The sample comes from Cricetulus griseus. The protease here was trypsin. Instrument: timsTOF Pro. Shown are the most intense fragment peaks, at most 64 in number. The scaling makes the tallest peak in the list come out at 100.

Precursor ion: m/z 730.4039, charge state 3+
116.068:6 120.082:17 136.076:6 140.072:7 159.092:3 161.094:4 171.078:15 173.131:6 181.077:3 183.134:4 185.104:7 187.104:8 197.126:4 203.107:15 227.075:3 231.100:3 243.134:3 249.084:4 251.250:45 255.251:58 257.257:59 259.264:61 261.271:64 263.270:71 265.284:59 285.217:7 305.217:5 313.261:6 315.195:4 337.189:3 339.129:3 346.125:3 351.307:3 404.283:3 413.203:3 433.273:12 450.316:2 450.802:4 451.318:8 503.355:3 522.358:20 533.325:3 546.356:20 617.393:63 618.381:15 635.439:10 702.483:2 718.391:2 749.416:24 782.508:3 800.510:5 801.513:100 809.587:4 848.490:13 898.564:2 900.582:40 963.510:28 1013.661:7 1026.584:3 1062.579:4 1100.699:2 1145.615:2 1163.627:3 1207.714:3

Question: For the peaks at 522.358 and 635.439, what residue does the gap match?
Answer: The separation is 113.081, consistent with leucine or isoleucine (L/I) at residue mass 113.084.

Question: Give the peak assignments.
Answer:
- y1 +K[+304.2071], 451.32
- y2 +A, 522.36
- y3 +L, 635.44
- y4 +F, 782.51
- y6 +ED, 1026.58
- b1 +[+304.2071]-V, 404.28
- b2 +V, 503.36
- b3 +D, 618.38
- b4 +M, 749.42
- b5 +V, 848.49
- b6 +D, 963.51
- b7 +V, 1062.58
- b8 +T, 1163.63
- b8-H2O, 1145.62
- imm. F, 120.08

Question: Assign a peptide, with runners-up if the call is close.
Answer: [+304.2071]-VVDMVDVTEDFLAK[+304.2071] (firm, 99%)

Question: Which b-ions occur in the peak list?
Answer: b1, b2, b3, b4, b5, b6, b7 and b8.

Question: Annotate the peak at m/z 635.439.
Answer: Ion: y3. m/z: 635.439. Corresponds to the last 3 residues (LAK), charge 1+.